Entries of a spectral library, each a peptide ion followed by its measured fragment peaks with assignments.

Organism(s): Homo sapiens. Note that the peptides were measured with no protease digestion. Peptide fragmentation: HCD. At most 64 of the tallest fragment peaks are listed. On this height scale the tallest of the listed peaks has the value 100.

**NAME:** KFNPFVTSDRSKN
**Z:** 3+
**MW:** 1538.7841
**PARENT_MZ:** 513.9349
Product m/z  Height  Annotation
102.054  12
109.082  7
110.071  10
115.296  8
120.081  100  immonium F
122.420  8
129.102  66
130.064  8
136.076  63
153.797  8
159.076  12
159.091  22
162.091  9
166.086  8  y3-NH3++
173.096  10
188.106  15
212.102  9
214.856  8
217.095  8
217.133  29
223.554  9
235.143  8
237.122  19
239.359  9
245.128  31
246.526  8
258.151  9
294.203  7
299.836  8
326.573  8
344.196  17  internal-PFV
359.169  17  internal-FNP
373.187  24  b3-NH3
390.210  37  b3
449.811  9
453.839  20
470.236  8  b4-NH3
471.853  78
487.266  36  b4
504.286  10  y4
563.649  10
575.789  8  y10++
587.396  8
606.334  15
613.345  18
675.345  13
689.326  22  y6-NH3
706.346  22  y6
790.378  27  y7-NH3
799.430  13
807.392  76  y7
886.465  9
889.435  17  y8-NH3
906.472  31  y8
1036.521  13  b9
1049.260  8
1053.546  22  y9
1066.298  10
1151.590  10
1406.689  10
1466.833  9
1520.022  13
1546.088  9
1553.448  14
//
P(correct): 99%